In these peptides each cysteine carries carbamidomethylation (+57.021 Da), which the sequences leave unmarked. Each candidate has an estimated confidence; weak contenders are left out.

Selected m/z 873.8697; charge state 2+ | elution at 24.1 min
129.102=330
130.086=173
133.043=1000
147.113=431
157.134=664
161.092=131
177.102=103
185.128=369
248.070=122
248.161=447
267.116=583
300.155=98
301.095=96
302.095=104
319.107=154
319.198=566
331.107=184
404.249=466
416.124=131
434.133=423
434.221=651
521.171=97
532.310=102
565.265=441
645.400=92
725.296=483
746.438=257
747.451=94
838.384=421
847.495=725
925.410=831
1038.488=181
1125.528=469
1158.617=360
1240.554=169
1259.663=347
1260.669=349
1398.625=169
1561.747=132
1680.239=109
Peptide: TSCGTDSLSLCMN(deam)ATK
Confidence: 0.99
Modifications: deamidation on N13 | Formula: C67H115N19O29S3 | Precursor error: -1.2 ppm | Bonds covered: 12 of 15 | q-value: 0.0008 | Protein: Outer membrane protein (jhp_0438, Q9ZLY7) | Position in protein: 114-129 | Protein's organism: Helicobacter pylori | Neutral mass: 1745.725 Da
Peak labels: 129.102 is y1-18; 130.086 is y1-17; 133.043 is immonium C(cam); 147.113 is y1; 161.092 is a2; 248.070 is internal SC; 248.161 is y2; 301.095 is internal CGT-18; 319.107 is internal CGT; 319.198 is y3; 331.107 is b3-18; 434.133 is internal CGTD; 434.221 is y4; 565.265 is y5; 725.296 is y6; 838.384 is y7; 925.410 is y8; 1038.488 is y9; 1125.528 is y10; 1240.554 is y11; 1398.625 is y13

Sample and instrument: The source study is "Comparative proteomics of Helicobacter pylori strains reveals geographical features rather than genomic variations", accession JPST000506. Sample conditions: organism: Helicobacter pylori. Digestion: trypsin.